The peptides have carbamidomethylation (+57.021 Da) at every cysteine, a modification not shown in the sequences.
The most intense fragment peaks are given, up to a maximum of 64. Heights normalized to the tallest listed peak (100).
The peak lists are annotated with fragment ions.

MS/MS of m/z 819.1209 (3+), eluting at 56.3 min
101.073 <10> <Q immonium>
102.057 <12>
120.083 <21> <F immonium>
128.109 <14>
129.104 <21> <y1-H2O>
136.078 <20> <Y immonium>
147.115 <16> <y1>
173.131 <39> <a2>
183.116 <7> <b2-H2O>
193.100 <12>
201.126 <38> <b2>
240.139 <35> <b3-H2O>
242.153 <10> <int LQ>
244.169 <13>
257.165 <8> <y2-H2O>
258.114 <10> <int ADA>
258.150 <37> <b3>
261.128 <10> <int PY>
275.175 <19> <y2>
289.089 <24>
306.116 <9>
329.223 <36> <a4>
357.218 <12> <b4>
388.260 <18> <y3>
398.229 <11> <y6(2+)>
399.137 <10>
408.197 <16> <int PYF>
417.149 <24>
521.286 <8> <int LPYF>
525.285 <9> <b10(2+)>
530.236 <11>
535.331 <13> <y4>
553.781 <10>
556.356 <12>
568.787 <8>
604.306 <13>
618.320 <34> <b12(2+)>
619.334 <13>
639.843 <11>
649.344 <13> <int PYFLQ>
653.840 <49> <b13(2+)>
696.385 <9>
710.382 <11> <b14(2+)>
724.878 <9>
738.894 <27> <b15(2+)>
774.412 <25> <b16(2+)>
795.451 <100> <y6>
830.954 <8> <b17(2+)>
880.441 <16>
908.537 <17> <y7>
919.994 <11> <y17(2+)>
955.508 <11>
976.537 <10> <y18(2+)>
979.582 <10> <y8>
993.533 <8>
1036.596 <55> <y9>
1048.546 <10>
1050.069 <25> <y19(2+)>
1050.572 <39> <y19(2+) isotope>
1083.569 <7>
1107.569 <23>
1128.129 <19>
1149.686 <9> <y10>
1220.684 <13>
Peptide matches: {"VTGVFLTHGHADAIGALPYFLQK": "99%"}
Modified residues: none | Calculated monoisotopic mass: 2454.3060 Da | Mass error: +14.2 ppm | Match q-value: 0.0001 | Protein match: Ribonuclease J (rnj, A0AAW9K6W0) | Taxon: Carnobacterium maltaromaticum | Residues the ladder does not order: V1-T2, T7-H10, A11-D12, P18-Y19

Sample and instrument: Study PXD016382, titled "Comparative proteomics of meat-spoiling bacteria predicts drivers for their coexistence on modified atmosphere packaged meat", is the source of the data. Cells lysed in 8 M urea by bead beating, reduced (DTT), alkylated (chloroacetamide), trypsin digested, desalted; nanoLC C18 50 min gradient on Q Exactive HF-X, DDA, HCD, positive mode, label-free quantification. Recorded for this sample: material: bacterial cells; medium: meat simulation medium; time: exponential growth phase. Peptides were produced with trypsin as the protease. Acquired on Q Exactive HF-X with HCD.